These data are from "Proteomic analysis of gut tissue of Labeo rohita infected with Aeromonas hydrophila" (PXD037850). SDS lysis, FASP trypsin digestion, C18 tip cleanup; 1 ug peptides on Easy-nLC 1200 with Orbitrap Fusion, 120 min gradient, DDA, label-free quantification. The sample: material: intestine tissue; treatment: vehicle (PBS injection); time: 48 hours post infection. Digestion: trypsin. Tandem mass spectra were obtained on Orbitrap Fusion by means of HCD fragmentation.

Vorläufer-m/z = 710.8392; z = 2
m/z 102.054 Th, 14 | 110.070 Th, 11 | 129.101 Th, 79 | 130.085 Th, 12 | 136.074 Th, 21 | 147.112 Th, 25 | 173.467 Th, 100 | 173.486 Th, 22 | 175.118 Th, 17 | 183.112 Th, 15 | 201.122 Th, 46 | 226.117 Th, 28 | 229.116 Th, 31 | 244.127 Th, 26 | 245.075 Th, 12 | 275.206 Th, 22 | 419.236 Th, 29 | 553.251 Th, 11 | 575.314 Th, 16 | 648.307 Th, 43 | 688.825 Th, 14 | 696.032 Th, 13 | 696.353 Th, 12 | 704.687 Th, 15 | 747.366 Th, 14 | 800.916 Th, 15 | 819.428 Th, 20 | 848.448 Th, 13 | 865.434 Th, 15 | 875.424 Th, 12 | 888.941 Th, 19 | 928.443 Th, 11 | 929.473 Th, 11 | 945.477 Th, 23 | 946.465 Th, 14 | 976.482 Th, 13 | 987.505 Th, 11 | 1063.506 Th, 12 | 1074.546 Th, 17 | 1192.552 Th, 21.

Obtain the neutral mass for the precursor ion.
First m/z − 1.00728, then × 2: 1419.664 Da.

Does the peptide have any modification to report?
Negative.

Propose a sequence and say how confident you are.
1. VEESTQVGGDPFR: 0.99

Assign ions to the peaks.
* 175.118 = y1
* 419.236 = y3
* 648.307 = y6
* 747.366 = y7
* 875.424 = y8
* 976.482 = y9
* 1063.506 = y10
* 1192.552 = y11
* 229.116 = b2
* 201.122 = a2
* 102.054 = immonium E

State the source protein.
Filamin-C-like isoform X1 (ROHU_008769, A0A498MEP5), residues 2729 to 2741; the same sequence is also encoded elsewhere (other genes: 3).

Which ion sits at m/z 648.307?
It is y6 at m/z 648.307: the last 6 residues (GGDPFR), charge 1+.

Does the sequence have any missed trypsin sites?
Missed sites: 0.